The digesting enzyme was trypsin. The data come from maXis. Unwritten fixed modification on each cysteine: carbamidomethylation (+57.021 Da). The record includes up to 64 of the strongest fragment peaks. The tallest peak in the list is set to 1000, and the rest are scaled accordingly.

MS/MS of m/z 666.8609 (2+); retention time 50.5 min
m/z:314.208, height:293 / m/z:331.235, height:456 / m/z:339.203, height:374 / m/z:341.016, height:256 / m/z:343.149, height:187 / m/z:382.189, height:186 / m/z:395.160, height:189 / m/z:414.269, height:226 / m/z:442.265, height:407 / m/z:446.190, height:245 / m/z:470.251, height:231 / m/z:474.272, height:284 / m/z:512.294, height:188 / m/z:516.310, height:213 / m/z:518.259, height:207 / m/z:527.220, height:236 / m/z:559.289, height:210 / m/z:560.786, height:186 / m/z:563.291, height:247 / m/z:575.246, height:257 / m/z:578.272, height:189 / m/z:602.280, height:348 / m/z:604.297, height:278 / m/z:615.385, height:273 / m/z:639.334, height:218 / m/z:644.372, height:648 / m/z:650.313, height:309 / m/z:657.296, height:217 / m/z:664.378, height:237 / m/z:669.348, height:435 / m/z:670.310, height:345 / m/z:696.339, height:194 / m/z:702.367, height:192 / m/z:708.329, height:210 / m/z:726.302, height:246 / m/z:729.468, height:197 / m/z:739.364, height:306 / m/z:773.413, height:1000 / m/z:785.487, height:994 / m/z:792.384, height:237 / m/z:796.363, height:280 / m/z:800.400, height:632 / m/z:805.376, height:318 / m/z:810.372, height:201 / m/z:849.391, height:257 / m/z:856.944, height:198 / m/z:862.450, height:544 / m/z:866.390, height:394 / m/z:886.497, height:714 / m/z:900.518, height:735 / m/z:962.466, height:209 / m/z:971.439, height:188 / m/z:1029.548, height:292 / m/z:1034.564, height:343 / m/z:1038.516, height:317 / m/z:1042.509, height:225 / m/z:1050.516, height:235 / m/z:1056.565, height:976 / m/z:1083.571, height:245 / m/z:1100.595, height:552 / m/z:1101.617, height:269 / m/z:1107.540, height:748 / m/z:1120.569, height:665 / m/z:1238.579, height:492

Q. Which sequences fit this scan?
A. LVSM[+15.9949]IENLLER (99%)

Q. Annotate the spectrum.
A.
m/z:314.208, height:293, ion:n/a / m/z:331.235, height:456, ion:n/a / m/z:339.203, height:374, ion:n/a / m/z:341.016, height:256, ion:n/a / m/z:343.149, height:187, ion:n/a / m/z:382.189, height:186, ion:n/a / m/z:395.160, height:189, ion:n/a / m/z:414.269, height:226, ion:n/a / m/z:442.265, height:407, ion:n/a / m/z:446.190, height:245, ion:n/a / m/z:470.251, height:231, ion:n/a / m/z:474.272, height:284, ion:n/a / m/z:512.294, height:188, ion:n/a / m/z:516.310, height:213, ion:n/a / m/z:518.259, height:207, ion:n/a / m/z:527.220, height:236, ion:n/a / m/z:559.289, height:210, ion:n/a / m/z:560.786, height:186, ion:y9++ / m/z:563.291, height:247, ion:n/a / m/z:575.246, height:257, ion:n/a / m/z:578.272, height:189, ion:n/a / m/z:602.280, height:348, ion:n/a / m/z:604.297, height:278, ion:n/a / m/z:615.385, height:273, ion:n/a / m/z:639.334, height:218, ion:n/a / m/z:644.372, height:648, ion:y5 / m/z:650.313, height:309, ion:n/a / m/z:657.296, height:217, ion:n/a / m/z:664.378, height:237, ion:n/a / m/z:669.348, height:435, ion:n/a / m/z:670.310, height:345, ion:n/a / m/z:696.339, height:194, ion:n/a / m/z:702.367, height:192, ion:n/a / m/z:708.329, height:210, ion:n/a / m/z:726.302, height:246, ion:n/a / m/z:729.468, height:197, ion:n/a / m/z:739.364, height:306, ion:n/a / m/z:773.413, height:1000, ion:y6 / m/z:785.487, height:994, ion:n/a / m/z:792.384, height:237, ion:n/a / m/z:796.363, height:280, ion:n/a / m/z:800.400, height:632, ion:n/a / m/z:805.376, height:318, ion:n/a / m/z:810.372, height:201, ion:n/a / m/z:849.391, height:257, ion:n/a / m/z:856.944, height:198, ion:n/a / m/z:862.450, height:544, ion:n/a / m/z:866.390, height:394, ion:n/a / m/z:886.497, height:714, ion:y7 / m/z:900.518, height:735, ion:n/a / m/z:962.466, height:209, ion:n/a / m/z:971.439, height:188, ion:n/a / m/z:1029.548, height:292, ion:n/a / m/z:1034.564, height:343, ion:n/a / m/z:1038.516, height:317, ion:n/a / m/z:1042.509, height:225, ion:n/a / m/z:1050.516, height:235, ion:n/a / m/z:1056.565, height:976, ion:y9-CH4SO / m/z:1083.571, height:245, ion:n/a / m/z:1100.595, height:552, ion:n/a / m/z:1101.617, height:269, ion:n/a / m/z:1107.540, height:748, ion:n/a / m/z:1120.569, height:665, ion:y9 / m/z:1238.579, height:492, ion:n/a

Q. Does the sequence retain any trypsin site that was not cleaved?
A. Zero missed sites.

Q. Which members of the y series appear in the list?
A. y5, y6, y7 and y9.